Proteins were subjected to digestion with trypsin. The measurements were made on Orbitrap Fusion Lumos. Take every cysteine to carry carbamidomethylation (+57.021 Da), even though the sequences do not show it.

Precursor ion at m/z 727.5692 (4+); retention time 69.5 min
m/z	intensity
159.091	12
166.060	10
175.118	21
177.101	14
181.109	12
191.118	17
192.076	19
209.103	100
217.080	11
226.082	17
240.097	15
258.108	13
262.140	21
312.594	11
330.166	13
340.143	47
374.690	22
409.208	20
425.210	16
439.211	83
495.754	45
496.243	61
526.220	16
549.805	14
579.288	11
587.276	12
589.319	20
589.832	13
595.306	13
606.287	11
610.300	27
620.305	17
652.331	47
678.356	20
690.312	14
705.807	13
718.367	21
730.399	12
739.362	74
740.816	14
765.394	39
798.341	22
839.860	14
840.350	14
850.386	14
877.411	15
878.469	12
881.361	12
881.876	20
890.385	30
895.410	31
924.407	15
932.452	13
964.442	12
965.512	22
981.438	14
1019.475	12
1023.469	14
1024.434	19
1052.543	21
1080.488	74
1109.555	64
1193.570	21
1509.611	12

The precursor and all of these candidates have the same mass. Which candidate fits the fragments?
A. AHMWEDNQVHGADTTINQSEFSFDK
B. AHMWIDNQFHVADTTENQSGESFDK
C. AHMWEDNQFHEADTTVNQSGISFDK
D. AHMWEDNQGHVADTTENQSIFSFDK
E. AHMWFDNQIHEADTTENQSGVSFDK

Chosen: E (AHMWFDNQIHEADTTENQSGVSFDK). The counts of b and y ions that match are 6 for A, 7 for B, 6 for C, 6 for D and 12 for E.

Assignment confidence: 0.99
Interpreted peaks: immonium W (159.09) | a2 (181.11) | b2 (209.10) | y2 (262.14) | b3 (340.14) | y3 (409.21) | y8-H2O++ (425.21) | y4 (496.24) | b4 (526.22) | y5 (595.31) | y11++ (606.29) | y6 (652.33) | y13-NH3++ (705.81) | y7 (739.36) | b12++ (740.82) | b13++ (798.34) | b14-H2O++ (839.86) | b14-NH3++ (840.35) | y8-NH3 (850.39) | b15-H2O++ (890.39) | y9-NH3 (964.44)